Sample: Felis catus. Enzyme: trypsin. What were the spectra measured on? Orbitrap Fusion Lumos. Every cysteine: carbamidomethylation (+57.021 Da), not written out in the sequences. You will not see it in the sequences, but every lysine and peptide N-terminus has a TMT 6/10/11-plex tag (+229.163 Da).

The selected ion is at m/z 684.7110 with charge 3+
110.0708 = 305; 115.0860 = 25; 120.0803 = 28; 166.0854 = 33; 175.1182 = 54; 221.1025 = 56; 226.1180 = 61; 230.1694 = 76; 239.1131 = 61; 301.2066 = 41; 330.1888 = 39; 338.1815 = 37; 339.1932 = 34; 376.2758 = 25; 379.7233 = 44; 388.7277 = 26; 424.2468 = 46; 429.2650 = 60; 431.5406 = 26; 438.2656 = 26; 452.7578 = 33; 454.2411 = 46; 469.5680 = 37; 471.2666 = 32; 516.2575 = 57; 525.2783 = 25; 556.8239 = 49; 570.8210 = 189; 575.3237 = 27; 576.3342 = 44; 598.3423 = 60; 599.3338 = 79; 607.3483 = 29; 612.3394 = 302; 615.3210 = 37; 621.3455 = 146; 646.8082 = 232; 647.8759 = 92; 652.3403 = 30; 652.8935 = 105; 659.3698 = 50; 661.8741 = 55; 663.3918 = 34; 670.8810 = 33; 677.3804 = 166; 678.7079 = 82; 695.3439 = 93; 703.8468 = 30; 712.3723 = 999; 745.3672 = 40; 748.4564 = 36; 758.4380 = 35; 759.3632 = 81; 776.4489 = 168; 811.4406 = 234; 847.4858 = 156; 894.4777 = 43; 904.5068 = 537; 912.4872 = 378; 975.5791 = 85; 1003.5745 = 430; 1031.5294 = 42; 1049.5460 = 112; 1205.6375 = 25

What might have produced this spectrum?
AQFTVAGVHTVPGSPQAR
Posterior probability: 99%

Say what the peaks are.
y1 = 175.1182, y4 = 471.2666, y6 = 615.3210, y7 = 712.3723, y8 = 811.4406, y9 = 912.4872, y10 = 1049.5460, y10^2 = 525.2783, y12 = 1205.6375, b1 = 301.2066, b2 = 429.2650, b3 = 576.3342, b4 = 677.3804, b5 = 776.4489, b6 = 847.4858, b7 = 904.5068, b8 = 1003.5745, b9^2 = 570.8210, b10^2 = 621.3455, b11^2 = 670.8810, y4-NH3 = 454.2411, y7-NH3 = 695.3439, y9-H2O = 894.4777, y10-H2O = 1031.5294, b4-H2O = 659.3698, b5-H2O = 758.4380, b10-H2O^2 = 612.3394, b11-H2O^2 = 661.8741, a5 = 748.4564, a8 = 975.5791, parent-H2O^3 = 678.7079, internal-HT-H2O = 221.1025, internal-PQ = 226.1180, internal-HT = 239.1131, internal-VHT = 338.1815, imm. H = 110.0708, imm. F = 120.0803, intact tag = 230.1694